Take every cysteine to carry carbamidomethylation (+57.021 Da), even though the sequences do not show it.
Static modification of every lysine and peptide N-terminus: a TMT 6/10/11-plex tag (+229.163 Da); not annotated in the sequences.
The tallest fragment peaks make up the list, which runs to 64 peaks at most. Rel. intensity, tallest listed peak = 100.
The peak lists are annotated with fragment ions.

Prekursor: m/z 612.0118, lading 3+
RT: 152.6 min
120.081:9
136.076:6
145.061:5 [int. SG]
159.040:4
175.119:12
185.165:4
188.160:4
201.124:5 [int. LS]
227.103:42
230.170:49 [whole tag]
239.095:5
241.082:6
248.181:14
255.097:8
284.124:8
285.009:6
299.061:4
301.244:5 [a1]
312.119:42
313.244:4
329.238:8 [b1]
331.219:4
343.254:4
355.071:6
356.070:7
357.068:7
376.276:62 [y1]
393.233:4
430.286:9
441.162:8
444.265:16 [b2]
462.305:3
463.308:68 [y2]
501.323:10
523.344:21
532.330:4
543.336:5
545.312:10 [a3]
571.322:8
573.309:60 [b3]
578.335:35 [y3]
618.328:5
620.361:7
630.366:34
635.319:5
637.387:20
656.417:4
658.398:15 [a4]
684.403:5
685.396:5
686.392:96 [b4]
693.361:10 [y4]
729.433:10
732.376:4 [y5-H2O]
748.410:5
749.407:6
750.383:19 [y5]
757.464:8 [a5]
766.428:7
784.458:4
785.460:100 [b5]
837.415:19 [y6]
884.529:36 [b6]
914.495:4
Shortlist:
1. VDEIVVLSGDN[+0.9840]SK - very strong
Mods: deamidation on N11 | Chemical formula: C74[13C]8H138N16[15N]2O28 | Theoretical neutral mass: 1833.0137 Da | Mass error: -0.1 ppm | Matched intensity: 61% | Cleavages seen: 12 of 12 | Protein: Flotillin-2 (FLOT2, Q14254) | Residues: 378-390 | Species: Homo sapiens | Precursor neutral mass: 1833.014 Da

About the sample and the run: The material is from Homo sapiens. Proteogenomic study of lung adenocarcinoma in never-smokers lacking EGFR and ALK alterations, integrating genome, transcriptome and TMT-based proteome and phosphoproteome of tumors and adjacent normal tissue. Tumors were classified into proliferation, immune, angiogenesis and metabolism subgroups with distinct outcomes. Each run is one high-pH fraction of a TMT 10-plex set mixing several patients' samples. Conditions of this sample: material: lung tissue; clinical group: never-smoker lung adenocarcinoma without EGFR or ALK alteration; extract: tryptic peptides, high-pH reversed-phase fraction, global proteome; fraction: 6. Peptides were generated by digestion with trypsin. Fragmentation: HCD; instrument: Q Exactive.